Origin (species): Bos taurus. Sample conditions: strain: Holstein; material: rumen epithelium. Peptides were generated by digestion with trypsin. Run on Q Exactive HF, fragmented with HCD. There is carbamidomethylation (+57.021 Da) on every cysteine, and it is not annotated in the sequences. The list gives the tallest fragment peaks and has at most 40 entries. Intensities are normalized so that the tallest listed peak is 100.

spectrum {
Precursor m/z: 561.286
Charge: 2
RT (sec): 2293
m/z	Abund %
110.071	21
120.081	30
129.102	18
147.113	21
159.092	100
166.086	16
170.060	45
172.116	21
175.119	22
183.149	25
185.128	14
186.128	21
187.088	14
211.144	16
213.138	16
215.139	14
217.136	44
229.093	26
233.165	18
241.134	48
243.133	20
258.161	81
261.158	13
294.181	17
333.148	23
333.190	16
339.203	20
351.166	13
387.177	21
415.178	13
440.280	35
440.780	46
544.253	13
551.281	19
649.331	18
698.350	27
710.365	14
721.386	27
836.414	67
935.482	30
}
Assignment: WVDGIEQFK
Reliability: firm, 99%
Modified residues: none | Chemical formula: C53H76N12O15 | Bond coverage: 6 of 8 | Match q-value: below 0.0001 | Source protein: Biphenyl hydrolase like (BPHL, F1MFG7) | Position in protein: 221-229 | Organism: Bos taurus | Neutral mass: 1120.557 Da
Ions assigned: 147.113 [y1]; 294.181 [y2]; 551.281 [y4]; 721.386 [y6]; 836.414 [y7]; 935.482 [y8]; 129.102 [y1-H2O]; 258.161 [a2]; 120.081 [immonium F]; 159.092 [immonium W]